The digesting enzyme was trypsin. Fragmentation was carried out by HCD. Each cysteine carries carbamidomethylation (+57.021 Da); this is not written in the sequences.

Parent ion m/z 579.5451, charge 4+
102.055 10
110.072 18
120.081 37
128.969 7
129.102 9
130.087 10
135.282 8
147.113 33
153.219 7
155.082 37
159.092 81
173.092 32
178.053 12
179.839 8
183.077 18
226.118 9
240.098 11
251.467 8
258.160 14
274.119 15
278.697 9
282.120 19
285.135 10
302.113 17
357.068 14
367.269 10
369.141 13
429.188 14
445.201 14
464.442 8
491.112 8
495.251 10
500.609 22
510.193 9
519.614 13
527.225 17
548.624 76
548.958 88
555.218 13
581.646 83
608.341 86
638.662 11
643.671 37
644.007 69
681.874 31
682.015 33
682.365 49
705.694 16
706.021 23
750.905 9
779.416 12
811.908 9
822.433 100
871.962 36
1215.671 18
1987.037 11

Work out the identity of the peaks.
[(147.113, "y(1)+"), (1215.671, "y(10)+"), (608.341, "y(10)++"), (681.874, "y(11)++"), (500.609, "y(12)+++"), (519.614, "y(13)+++"), (822.433, "y(14)++"), (548.624, "y(14)+++"), (871.962, "y(15)++"), (581.646, "y(15)+++"), (643.671, "y(16)+++"), (682.015, "y(17)+++"), (705.694, "y(18)+++"), (129.102, "y(1)-H2O+"), (130.087, "y(1)-NH3+"), (183.077, "b(2)-H2O+"), (369.141, "b(4)-H2O+"), (555.218, "b(5)-H2O+"), (102.055, "a(1)+"), (173.092, "a(2)+"), (274.119, "internal DW-CO"), (282.120, "internal SGH"), (285.135, "internal HF"), (302.113, "internal DW"), (429.188, "internal SGHF"), (110.072, "immonium H"), (120.081, "immonium F"), (159.092, "immonium W"), (548.958, "y(14)+++ 13C"), (644.007, "y(16)+++ 13C")]

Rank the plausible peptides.
EAADWVSGHFPSPIRLEFEK (very strong)

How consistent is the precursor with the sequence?
Error in ppm: +5.6 (calculated m/z 579.5418).

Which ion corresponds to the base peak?
The identity of the m/z 822.433 peak is y(14)++: the last 14 residues (SGHFPSPIRLEFEK), charge 2+.

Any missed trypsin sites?
Count: 1. Location: after R15.

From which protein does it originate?
DNA polymerase delta catalytic subunit (POLD1, P28340), residues 777 to 796.